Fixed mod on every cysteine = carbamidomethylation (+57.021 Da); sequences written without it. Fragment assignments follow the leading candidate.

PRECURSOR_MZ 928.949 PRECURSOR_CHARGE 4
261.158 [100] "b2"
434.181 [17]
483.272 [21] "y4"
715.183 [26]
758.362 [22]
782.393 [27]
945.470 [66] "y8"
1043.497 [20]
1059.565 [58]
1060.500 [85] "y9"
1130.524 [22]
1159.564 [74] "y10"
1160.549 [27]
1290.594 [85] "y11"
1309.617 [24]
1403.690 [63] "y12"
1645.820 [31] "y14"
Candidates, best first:
#1 LFMMGVMATQNQSLDADTIELLMVDYGIEAHQK (90%)
Calculated monoisotopic mass: 3711.7657 Da; Intensity explained: 68%; Bonds covered: 8 of 32; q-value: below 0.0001; Protein: Translation initiation factor IF-2 (infB, Q8DVP9); Observed mass: 3711.767 Da; Residues whose order the peaks leave open: L1-F2, M3-I19, E20-L21, Y26-E29, A30-K33

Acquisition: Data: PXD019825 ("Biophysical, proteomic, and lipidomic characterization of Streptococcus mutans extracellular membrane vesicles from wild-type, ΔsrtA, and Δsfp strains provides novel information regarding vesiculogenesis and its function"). Sample: Streptococcus mutans serotype C. Experimental condition: material: cytoplasmic membrane; medium: Terleckyj defined medium; genotype: srtA deletion. Proteins were digested with trypsin. Instrument = Q Exactive HF.